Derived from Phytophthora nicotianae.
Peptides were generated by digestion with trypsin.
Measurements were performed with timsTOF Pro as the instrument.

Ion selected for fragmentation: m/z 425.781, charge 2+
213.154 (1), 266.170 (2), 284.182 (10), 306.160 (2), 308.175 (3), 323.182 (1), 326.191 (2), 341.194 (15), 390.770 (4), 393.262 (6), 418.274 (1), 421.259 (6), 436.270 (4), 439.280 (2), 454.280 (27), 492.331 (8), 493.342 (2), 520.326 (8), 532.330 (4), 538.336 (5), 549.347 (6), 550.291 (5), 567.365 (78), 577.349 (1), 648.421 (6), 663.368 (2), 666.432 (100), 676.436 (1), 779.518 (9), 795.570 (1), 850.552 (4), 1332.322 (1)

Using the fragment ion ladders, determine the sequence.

The neutral mass calculated from the precursor m/z 425.781 and charge 2+ is 849.547 Da.

Reading from the C-terminal end, the y series starts at water plus a proton (19.018):
y? 341.194: +322.176 = an unassigned stretch
y? 454.280: +113.086 = L/I
y? 567.365: +113.085 = L/I
y? 666.432: +99.067 = V
y? 779.518: +113.086 = L/I
Gap from the last y ion to MH+: 71.04 = A

Reading, N- to C-terminus: ALVLL[gap 322.176] (unresolved stretches are given as masses). Mass does not tell L from I, so L stands for either.

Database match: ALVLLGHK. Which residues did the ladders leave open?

322.176 Da is GHK, whose residues add up to 322.175.
Its calculated mass is 849.544 Da, and the precursor gives 849.547.

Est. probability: 0.99
Fragment assignments:
m/z 341.194: y3 +GHK
m/z 454.280: y4 +L
m/z 567.365: y5 +L
m/z 284.182: y5^2
m/z 666.432: y6 +V
m/z 779.518: y7 +L
m/z 323.182: y3-H2O
m/z 436.270: y4-H2O
m/z 850.552: parent
m/z 308.175: internal LGH
m/z 421.259: internal LLGH